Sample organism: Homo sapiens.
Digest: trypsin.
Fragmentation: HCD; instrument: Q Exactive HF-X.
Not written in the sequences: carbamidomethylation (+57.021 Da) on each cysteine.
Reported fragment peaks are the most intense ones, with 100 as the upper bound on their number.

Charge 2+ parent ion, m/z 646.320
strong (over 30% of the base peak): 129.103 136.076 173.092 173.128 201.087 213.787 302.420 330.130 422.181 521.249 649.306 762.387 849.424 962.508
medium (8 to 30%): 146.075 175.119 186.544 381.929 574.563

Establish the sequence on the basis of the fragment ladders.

The precursor sits at m/z 646.320 with charge 2+, so the neutral mass is 1290.625 Da.

For the y series, read from the C-terminus and start from water plus a proton (19.018):
y1 175.119: +156.101 = R
y3 422.181: +247.062 = perhaps C(+57.02) + S (order unknown)
y4 521.249: +99.068 = V
y5 649.306: +128.057 = Q
y6 762.387: +113.081 = L/I
y7 849.424: +87.037 = S
y8 962.508: +113.084 = L/I
Mass difference, last y ion to MH+: 329.12 = an unresolved gap

b series, reading in from the N-terminus, initial value a proton (1.007):
b2 201.087: +200.080 = perhaps A + E (order unknown)
b3 330.130: +129.043 = E

What the steps support is <gap 200.080>ELSLQV<gap 247.062>R; they leave the rest open. Leu and Ile weigh the same, so both are written L.

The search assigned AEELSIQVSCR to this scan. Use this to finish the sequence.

200.080 Da is AE, whose residues add up to 200.080.
247.062 Da is SC(+57.02), whose residues add up to 247.063.
Peptide mass: 1290.624 Da (calculated).

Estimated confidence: 99%
Peak annotations:
849.424 y7
762.387 y6
201.087 b2
521.249 y4
422.181 y3
649.306 y5
330.130 b3
962.508 y8
173.092 a2
175.119 y1